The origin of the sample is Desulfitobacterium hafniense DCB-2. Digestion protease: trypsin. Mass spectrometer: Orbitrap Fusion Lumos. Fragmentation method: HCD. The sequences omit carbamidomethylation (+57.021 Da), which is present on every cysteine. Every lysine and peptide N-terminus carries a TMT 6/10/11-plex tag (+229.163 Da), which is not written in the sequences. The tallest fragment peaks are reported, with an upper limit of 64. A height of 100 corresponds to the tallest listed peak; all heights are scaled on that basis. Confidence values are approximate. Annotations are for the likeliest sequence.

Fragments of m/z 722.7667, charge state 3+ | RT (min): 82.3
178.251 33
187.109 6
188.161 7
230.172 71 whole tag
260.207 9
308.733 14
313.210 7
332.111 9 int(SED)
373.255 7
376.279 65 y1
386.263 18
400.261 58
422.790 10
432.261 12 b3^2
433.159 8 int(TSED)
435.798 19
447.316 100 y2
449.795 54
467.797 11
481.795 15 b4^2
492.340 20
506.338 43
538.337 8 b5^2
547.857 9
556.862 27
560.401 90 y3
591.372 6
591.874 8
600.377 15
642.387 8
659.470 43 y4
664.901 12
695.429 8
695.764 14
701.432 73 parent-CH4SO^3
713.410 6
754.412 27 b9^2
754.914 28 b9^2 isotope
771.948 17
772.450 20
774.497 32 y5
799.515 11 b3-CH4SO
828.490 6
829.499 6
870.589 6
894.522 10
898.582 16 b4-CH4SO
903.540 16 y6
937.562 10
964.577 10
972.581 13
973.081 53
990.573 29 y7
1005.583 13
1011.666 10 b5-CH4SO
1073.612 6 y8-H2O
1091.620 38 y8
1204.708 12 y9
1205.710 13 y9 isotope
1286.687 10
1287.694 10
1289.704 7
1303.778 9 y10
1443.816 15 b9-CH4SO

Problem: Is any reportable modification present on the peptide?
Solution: The answer is yes: oxidation on M1.

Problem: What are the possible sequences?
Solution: {"M[Oxidation]KEVITSEDVLAK": "99%"}

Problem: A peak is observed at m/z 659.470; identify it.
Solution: m/z 659.470 is labelled y4, which refers to the last 4 residues (VLAK), charge 1+.